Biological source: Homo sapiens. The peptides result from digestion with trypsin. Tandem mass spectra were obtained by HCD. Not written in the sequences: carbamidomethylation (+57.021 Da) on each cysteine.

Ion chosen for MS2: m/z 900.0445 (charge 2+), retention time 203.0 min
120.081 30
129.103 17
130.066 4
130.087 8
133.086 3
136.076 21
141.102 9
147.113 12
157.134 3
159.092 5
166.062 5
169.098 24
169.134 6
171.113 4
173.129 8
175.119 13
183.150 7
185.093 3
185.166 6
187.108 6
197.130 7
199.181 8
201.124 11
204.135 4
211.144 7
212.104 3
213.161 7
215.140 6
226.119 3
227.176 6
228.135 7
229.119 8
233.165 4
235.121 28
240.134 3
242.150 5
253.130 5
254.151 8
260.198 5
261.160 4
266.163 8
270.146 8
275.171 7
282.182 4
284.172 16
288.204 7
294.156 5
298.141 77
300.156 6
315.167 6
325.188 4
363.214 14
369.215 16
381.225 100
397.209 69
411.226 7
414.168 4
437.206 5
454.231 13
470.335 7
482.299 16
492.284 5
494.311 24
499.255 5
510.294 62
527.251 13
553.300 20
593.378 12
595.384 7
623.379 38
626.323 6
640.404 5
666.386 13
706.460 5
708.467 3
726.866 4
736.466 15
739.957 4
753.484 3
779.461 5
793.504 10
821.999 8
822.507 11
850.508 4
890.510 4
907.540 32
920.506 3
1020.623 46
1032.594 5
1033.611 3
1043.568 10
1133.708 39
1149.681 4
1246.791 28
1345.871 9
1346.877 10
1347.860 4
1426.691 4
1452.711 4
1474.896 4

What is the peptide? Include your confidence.
[Carbamyl]-IPAEVLILNSIVLPHK
Match confidence: very high

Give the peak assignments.
129.103  a1
130.087  y1-17
147.113  y1
254.151  b2
266.163  y2-18
284.172  y2
298.141  int(PAE)
300.156  int(AEV)
315.167  int(LNS)
325.188  b3
363.214  y3-18
381.225  y3
397.209  int(PAEV)
454.231  b4
494.311  y4
510.294  int(PAEVL)
553.300  b5
593.378  y5
623.379  int(PAEVLI)
666.386  b6
706.460  y6
779.461  b7
821.999  y15(2+)
822.507  y15(2+) isotope
890.510  y8-17
907.540  y8
1020.623  y9
1133.708  y10
1246.791  y11
1345.871  y12
1346.877  y12 isotope
1474.896  y13